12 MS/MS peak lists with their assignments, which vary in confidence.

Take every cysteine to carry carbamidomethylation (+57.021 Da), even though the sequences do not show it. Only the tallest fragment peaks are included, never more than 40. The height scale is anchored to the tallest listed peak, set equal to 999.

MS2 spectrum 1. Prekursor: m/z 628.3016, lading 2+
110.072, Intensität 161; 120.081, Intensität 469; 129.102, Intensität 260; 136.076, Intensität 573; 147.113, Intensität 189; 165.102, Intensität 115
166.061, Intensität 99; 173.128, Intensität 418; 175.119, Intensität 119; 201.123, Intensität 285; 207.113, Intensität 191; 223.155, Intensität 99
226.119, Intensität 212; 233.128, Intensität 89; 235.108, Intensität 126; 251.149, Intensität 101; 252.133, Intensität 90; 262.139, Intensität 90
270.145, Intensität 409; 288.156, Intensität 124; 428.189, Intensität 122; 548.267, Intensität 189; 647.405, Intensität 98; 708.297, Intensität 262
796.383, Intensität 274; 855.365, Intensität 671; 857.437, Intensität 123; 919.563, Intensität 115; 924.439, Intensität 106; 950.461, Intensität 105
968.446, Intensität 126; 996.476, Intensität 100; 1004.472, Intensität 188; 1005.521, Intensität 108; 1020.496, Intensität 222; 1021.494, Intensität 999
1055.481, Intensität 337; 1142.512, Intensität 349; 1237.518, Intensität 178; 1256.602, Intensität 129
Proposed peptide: ISSIFCGTQDK
Probability correct: 99%
Modified residues: only the fixed ones
Elemental formula: C53H86N14O19S
Peaks accounted for: y1+ 147.113 | y2+ 262.139 | y5+ 548.267 | y6+ 708.297 | y7+ 855.365 | y7++ 428.189 | y8+ 968.446 | y9+ 1055.481 | y10+ 1142.512 | b2+ 201.123 | b3+ 288.156 | y1-H2O+ 129.102 | b3-H2O+ 270.145 | a2+ 173.128 | imm F 120.081

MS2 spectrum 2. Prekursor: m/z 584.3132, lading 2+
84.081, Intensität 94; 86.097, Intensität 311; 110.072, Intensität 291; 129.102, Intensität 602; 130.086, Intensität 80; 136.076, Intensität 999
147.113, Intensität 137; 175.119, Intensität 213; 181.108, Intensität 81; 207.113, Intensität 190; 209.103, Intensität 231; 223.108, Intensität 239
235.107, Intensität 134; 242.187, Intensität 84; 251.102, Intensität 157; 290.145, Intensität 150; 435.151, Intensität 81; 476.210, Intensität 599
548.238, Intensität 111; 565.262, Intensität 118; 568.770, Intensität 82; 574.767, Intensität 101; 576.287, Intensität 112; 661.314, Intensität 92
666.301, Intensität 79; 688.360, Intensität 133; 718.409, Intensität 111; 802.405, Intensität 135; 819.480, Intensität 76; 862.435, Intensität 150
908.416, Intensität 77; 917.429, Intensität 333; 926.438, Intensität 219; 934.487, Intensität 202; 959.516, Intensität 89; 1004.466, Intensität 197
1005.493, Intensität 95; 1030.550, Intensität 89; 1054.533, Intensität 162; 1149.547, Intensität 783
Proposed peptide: HAECPVITIK
Probability correct: 90%
Modified residues: only the fixed ones
Elemental formula: C51H86N14O15S
Peaks accounted for: y1+ 147.113 | y8+ 959.516 | y9+ 1030.550 | b2+ 209.103 | b8+ 908.416 | y1-H2O+ 129.102 | y1-NH3+ 130.086 | y2-H2O+ 242.187 | a2+ 181.108 | imm K-NH3 84.081 | imm L/I 86.097 | imm H 110.072

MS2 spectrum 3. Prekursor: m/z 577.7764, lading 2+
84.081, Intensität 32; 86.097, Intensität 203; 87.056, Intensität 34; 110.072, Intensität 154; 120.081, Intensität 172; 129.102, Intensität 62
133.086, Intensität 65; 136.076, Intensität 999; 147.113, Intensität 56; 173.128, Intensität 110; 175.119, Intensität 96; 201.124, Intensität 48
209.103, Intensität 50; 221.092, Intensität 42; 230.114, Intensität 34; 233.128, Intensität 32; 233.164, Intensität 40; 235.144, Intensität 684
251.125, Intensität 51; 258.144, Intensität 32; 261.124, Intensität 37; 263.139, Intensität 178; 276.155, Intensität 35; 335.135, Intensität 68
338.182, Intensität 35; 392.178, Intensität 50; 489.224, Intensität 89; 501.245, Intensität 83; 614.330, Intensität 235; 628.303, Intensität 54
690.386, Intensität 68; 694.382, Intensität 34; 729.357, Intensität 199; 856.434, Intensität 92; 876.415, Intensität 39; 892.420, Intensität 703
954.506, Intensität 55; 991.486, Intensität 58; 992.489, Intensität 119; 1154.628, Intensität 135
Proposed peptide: YVYDLYYR
Probability correct: 90%
Modified residues: none
Elemental formula: C57H75N11O15
Peaks accounted for: y1+ 175.119 | y2+ 338.182 | y3+ 501.245 | y4+ 614.330 | y5+ 729.357 | y6+ 892.420 | y7+ 991.486 | b2+ 263.139 | a2+ 235.144 | YDL internal 392.178 | imm L/I 86.097 | imm Y 136.076

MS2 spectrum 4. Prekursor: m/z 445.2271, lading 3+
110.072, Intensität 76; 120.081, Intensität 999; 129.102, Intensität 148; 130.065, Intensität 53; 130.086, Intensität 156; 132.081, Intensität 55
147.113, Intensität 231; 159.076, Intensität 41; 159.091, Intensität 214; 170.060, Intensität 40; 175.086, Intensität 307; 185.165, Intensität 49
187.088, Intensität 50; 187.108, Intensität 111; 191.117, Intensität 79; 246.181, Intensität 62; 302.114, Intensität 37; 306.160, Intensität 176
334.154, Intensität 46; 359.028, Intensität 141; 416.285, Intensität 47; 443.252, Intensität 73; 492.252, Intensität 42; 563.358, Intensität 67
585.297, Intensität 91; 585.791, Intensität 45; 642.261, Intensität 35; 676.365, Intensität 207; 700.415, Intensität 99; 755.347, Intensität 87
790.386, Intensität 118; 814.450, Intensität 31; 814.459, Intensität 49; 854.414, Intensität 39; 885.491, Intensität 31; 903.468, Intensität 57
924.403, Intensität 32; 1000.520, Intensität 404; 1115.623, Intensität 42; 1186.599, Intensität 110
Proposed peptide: FWDANHFGLVK
Probability correct: 99%
Modified residues: none
Elemental formula: C65H88N16O15
Peaks accounted for: y1+ 147.113 | y2+ 246.181 | y4+ 416.285 | y5+ 563.358 | y6+ 700.415 | y7+ 814.459 | y8+ 885.491 | y8++ 443.252 | y9+ 1000.520 | y10+ 1186.599 | b2+ 334.154 | y1-H2O+ 129.102 | y1-NH3+ 130.086 | y9-NH3++ 492.252 | y10-NH3++ 585.297 | a2+ 306.160 | WD internal 302.114 | imm H 110.072 | imm F 120.081 | imm W 159.091

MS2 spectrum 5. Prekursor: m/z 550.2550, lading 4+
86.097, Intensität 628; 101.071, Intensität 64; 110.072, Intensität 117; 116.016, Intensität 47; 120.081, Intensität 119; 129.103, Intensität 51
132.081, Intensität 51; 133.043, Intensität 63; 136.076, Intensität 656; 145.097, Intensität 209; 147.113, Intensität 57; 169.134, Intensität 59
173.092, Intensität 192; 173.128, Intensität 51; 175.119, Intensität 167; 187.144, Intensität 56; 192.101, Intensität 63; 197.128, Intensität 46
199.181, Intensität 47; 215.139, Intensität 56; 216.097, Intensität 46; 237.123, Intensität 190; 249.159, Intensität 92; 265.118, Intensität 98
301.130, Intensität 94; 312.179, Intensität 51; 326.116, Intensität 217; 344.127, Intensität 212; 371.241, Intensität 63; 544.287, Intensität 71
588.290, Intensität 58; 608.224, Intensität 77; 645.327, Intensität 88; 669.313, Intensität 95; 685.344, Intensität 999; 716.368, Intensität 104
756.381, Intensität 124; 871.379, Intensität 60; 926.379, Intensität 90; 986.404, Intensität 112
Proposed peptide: YTFEGHEAPVYSICPHYK
Probability correct: 60%
Peaks accounted for: y1+ 147.113 | y4+ 544.287 | b2+ 265.118 | y1-H2O+ 129.103 | a2+ 237.123 | imm L/I 86.097 | imm H 110.072 | imm F 120.081 | imm C(cam) 133.043 | imm Y 136.076

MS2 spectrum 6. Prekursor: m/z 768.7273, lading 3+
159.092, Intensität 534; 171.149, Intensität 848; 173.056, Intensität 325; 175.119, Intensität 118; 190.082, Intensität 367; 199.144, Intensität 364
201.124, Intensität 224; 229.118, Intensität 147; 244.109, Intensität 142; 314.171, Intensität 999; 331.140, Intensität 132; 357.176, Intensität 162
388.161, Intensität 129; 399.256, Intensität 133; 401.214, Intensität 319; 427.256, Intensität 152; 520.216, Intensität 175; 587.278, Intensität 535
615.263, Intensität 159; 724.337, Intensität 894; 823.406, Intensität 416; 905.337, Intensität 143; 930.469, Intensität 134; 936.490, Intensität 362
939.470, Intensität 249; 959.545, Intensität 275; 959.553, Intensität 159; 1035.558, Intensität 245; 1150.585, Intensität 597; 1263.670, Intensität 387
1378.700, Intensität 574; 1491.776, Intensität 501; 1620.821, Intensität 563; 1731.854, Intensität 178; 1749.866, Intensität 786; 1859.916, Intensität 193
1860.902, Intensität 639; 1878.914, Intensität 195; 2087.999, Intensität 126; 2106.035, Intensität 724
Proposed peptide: VVDLQEELDIDVLVHGEPER
Probability correct: 99%
Modified residues: none
Elemental formula: C100H162N26O36
Peaks accounted for: y1+ 175.119 | y3+ 401.214 | y5+ 587.278 | y6+ 724.337 | y7+ 823.406 | y8+ 936.490 | y9+ 1035.558 | y10+ 1150.585 | y11+ 1263.670 | y12+ 1378.700 | y13+ 1491.776 | y14+ 1620.821 | y15+ 1749.866 | y16++ 939.470 | y18+ 2106.035 | b2+ 199.144 | b3+ 314.171 | b4+ 427.256 | y15-H2O+ 1731.854 | y16-H2O+ 1859.916 | y16-NH3+ 1860.902 | y16-H2O++ 930.469 | a2+ 171.149 | DL-CO internal 201.124 | DL internal 229.118 | DLQ internal 357.176

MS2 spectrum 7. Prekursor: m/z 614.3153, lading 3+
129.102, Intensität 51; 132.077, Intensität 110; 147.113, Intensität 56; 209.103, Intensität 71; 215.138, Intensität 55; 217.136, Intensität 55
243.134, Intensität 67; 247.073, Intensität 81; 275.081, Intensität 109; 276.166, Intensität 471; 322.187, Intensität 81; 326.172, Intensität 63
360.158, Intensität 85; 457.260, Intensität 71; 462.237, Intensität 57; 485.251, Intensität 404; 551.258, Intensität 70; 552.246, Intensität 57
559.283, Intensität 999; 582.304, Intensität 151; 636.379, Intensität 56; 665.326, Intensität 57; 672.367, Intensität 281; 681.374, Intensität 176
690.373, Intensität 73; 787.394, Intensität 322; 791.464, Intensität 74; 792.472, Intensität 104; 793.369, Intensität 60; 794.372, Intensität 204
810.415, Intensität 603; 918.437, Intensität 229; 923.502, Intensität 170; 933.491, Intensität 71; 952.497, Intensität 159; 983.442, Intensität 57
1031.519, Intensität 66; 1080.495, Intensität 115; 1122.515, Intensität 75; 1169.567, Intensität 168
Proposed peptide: HALYPVEIMDIPADTR
Probability correct: 99%
Modified residues: none
Elemental formula: C82H129N21O25S
Peaks accounted for: y2+ 276.166 | y5+ 559.283 | y6+ 672.367 | y7+ 787.394 | y8+ 918.437 | y9+ 1031.519 | b2+ 209.103 | b3+ 322.187 | b4+ 485.251 | b5+ 582.304 | b6+ 681.374 | b7+ 810.415 | b8+ 923.502 | b10+ 1169.567 | EI-CO internal 215.138 | EI internal 243.134 | MD internal 247.073 | PVE internal 326.172 | IMD internal 360.158

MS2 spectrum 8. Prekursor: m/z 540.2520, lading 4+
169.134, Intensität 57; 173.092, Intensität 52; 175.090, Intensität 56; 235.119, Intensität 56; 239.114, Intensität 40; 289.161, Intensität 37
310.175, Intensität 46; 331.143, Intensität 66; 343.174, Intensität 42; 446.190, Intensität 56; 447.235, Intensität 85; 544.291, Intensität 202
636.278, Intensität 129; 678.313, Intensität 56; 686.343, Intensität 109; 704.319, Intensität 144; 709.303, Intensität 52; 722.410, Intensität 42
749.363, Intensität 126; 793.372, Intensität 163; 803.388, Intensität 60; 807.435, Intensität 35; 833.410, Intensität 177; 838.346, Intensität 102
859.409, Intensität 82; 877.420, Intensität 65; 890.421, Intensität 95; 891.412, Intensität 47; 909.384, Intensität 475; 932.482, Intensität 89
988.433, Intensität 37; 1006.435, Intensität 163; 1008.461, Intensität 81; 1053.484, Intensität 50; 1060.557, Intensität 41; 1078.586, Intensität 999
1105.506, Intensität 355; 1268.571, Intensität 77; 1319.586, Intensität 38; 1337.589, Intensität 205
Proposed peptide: HTFEGHEAPVYSVCPHYK
Probability correct: 99%
Modified residues: only the fixed ones
Elemental formula: C98H136N26O28S
Peaks accounted for: y2+ 310.175 | y3+ 447.235 | y4+ 544.291 | y5+ 704.319 | y6+ 803.388 | y7+ 890.421 | y8+ 1053.484 | b2+ 239.114 | b6+ 709.303 | b7+ 838.346 | b8+ 909.384 | b9+ 1006.435 | b10+ 1105.506 | b11+ 1268.571 | b8-H2O++ 446.190 | b9-H2O+ 988.433 | b12-H2O+ 1337.589 | PH internal 235.119

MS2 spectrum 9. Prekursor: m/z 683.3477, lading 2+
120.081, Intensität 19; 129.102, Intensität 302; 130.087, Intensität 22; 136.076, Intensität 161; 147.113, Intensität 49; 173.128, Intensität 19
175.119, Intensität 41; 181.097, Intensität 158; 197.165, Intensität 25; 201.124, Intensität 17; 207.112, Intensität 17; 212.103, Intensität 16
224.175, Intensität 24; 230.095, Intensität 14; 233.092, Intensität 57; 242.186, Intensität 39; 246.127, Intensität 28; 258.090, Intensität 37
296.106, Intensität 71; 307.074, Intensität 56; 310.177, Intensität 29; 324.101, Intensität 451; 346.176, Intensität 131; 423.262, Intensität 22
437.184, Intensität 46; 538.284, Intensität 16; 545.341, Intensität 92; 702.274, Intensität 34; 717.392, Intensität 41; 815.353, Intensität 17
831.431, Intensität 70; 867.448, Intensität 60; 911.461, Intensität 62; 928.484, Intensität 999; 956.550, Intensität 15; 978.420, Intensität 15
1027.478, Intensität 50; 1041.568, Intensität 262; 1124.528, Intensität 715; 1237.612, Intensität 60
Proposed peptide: KLPCSLEDLYK
Probability correct: 90%
Modified residues: only the fixed ones
Elemental formula: C61H100N14O19S
Peaks accounted for: y1+ 147.113 | y2+ 310.177 | y3+ 423.262 | y4+ 538.284 | y7+ 867.448 | y8+ 1027.478 | y9+ 1124.528 | y10+ 1237.612 | b2+ 242.186 | y1-H2O+ 129.102 | y1-NH3+ 130.087 | b2-H2O+ 224.175 | PCSLED internal 702.274 | imm Y 136.076

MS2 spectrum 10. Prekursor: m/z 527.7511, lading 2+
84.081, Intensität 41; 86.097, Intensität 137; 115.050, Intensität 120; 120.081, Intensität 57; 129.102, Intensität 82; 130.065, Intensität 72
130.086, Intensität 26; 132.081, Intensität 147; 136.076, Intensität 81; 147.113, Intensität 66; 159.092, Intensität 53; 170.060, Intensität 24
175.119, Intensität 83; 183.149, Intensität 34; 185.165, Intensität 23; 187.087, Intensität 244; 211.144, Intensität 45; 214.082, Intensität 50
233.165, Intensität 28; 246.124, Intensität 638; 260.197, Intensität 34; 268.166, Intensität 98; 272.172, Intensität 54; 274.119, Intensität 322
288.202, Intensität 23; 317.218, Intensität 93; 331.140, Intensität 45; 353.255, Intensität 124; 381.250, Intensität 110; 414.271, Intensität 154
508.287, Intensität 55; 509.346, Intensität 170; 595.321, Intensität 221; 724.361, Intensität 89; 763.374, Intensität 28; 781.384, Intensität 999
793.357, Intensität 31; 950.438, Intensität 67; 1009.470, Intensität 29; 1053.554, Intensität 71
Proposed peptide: SWGESGYLR
Probability correct: 99%
Modified residues: none
Elemental formula: C47H67N13O15
Peaks accounted for: y1+ 175.119 | y2+ 288.202 | y4+ 508.287 | y5+ 595.321 | y6+ 724.361 | y7+ 781.384 | b2+ 274.119 | b3+ 331.140 | y7-H2O+ 763.374 | y8-NH3+ 950.438 | a2+ 246.124 | imm L/I 86.097 | imm Y 136.076 | imm W 159.092

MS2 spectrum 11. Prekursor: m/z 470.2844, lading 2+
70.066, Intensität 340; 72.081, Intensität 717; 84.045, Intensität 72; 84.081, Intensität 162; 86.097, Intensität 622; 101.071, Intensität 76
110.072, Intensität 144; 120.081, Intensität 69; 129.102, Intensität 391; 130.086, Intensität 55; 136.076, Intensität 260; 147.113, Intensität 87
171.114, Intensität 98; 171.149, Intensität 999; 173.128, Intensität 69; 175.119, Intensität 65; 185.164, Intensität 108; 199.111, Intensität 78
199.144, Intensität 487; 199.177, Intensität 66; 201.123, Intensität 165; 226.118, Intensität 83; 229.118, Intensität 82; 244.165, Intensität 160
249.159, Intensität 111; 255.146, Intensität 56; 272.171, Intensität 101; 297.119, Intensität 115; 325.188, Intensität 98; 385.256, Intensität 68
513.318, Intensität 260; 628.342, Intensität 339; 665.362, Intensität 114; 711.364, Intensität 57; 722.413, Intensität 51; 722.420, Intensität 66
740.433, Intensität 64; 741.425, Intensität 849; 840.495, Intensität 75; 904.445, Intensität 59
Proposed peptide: VVLDQLPR
Probability correct: 99%
Modified residues: none
Elemental formula: C42H74N12O12
Peaks accounted for: y1+ 175.119 | y2+ 272.171 | y3+ 385.256 | y4+ 513.318 | y5+ 628.342 | y6+ 741.425 | y7+ 840.495 | b2+ 199.144 | y2-NH3+ 255.146 | a2+ 171.149 | LD-CO internal 201.123 | LD internal 229.118 | imm P 70.066 | imm V 72.081 | imm Q-NH3 84.045 | imm L/I 86.097 | imm Q 101.071

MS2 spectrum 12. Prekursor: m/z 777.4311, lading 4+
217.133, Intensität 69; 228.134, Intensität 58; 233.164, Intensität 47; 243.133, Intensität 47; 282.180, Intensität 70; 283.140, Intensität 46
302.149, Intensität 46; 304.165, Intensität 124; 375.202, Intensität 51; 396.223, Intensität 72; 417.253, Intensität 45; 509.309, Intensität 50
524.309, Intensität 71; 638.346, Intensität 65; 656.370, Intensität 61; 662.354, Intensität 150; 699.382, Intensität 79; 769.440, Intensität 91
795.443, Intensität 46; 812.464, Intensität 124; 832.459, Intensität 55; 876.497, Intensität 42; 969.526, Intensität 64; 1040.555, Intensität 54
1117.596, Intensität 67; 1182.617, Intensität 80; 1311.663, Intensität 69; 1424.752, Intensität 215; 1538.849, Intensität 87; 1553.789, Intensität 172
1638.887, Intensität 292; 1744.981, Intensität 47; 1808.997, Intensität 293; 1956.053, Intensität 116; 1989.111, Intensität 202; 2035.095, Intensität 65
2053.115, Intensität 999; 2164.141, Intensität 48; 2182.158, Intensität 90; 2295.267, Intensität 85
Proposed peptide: GVFINPAIIEPFGLTLIEAAAHGLPM(+15.99)VATK
Probability correct: 99%
Modified residues: oxidation on M26
Elemental formula: C145H232N34O39S
Peaks accounted for: y6+ 662.354 | y8+ 832.459 | y9+ 969.526 | y10+ 1040.555 | y12+ 1182.617 | y13+ 1311.663 | y14+ 1424.752 | y16+ 1638.887 | y17++ 876.497 | y18+ 1808.997 | y19+ 1956.053 | y20+ 2053.115 | y21+ 2182.158 | y22+ 2295.267 | b3+ 304.165 | b4+ 417.253 | b7+ 699.382 | b8+ 812.464 | y20-CH4SO+ 1989.111 | y20-H2O+ 2035.095 | y21-H2O+ 2164.141 | b8-NH3+ 795.443 | IN internal 228.134 | IE internal 243.133 | PAI internal 282.180 | NPA internal 283.140 | PFG internal 302.149 | FIN internal 375.202 | INPA internal 396.223 | PAIIE internal 524.309

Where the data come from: Biological source: Arabidopsis thaliana. Protease used: trypsin. Instrument = Q Exactive HF. The software merged each recognised isotope cluster into one peak at charge 1.